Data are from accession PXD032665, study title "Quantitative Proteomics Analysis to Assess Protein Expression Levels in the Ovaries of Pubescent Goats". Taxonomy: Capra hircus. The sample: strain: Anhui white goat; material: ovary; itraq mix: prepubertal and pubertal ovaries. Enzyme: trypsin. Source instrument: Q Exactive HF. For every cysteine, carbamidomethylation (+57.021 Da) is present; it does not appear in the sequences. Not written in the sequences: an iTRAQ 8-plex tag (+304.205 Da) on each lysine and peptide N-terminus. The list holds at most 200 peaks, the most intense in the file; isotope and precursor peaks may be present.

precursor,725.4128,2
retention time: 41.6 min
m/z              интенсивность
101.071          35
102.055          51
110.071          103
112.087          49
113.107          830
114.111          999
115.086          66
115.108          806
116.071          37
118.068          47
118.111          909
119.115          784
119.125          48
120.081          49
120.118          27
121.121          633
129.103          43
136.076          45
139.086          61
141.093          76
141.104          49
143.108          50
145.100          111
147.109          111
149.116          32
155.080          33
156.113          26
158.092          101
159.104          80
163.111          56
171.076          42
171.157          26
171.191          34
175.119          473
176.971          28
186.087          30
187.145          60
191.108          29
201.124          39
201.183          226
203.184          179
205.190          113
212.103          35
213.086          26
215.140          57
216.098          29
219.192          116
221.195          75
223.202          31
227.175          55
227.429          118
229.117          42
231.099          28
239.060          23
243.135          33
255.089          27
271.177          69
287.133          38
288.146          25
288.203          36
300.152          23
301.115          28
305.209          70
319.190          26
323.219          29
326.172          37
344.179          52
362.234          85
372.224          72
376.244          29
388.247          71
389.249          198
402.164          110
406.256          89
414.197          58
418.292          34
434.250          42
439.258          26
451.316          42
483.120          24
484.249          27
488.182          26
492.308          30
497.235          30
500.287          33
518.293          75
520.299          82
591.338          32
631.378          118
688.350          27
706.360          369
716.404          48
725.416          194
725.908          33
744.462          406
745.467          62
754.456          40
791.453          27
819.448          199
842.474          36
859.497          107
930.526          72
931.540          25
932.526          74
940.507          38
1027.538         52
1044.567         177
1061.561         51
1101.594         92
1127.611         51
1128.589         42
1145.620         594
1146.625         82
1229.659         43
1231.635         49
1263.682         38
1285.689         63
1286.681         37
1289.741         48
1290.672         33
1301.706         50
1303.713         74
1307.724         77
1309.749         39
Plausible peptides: {"TNADIIETLR": "99%"}
PTMs: only the fixed ones | Chemical formula: C55[13C]7H108N17[15N]O21 | Calculated mass: 1448.8142 Da | Mass error: -2.1 ppm | Share of listed intensity explained: 71% | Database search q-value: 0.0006 | Protein's organism: Capra hircus | Measured neutral mass: 1448.811 Da
Peak assignments:
m/z 175.119: y1
m/z 288.203: y2
m/z 389.249: y3
m/z 518.293: y4
m/z 631.378: y5
m/z 744.462: y6
m/z 859.497: y7
m/z 930.526: y8
m/z 1044.567: y9
m/z 406.256: b1
m/z 520.299: b2
m/z 591.338: b3
m/z 706.360: b4
m/z 819.448: b5
m/z 932.526: b6
m/z 1061.561: b7
m/z 158.092: y1-NH3
m/z 271.177: y2-NH3
m/z 372.224: y3-NH3
m/z 500.287: y4-H2O
m/z 842.474: y7-NH3
m/z 1027.538: y9-NH3
m/z 688.350: b4-H2O
m/z 1145.620: b8-NH3
m/z 492.308: a2
m/z 791.453: a5
m/z 716.404: parent-H2O^2+
m/z 725.416: parent^2+
m/z 186.087: internal NA
m/z 187.145: internal TL-CO
m/z 201.124: internal DI-CO
m/z 213.086: internal ET-H2O
m/z 215.140: internal TL
m/z 227.175: internal II
m/z 229.117: internal DI
m/z 231.099: internal ET
m/z 243.135: internal IE
m/z 300.152: internal ADI
m/z 301.115: internal NAD
m/z 326.172: internal IET-H2O
m/z 344.179: internal IET
m/z 414.197: internal NADI
m/z 102.055: immonium E
m/z 112.087: immonium R-NH3
m/z 113.107: reporter ion
m/z 114.111: reporter ion
m/z 115.108: reporter ion
m/z 118.111: reporter ion
m/z 119.115: reporter ion
m/z 120.118: reporter ion
m/z 121.121: reporter ion
m/z 745.467: y6 isotope
m/z 1146.625: b8-NH3 isotope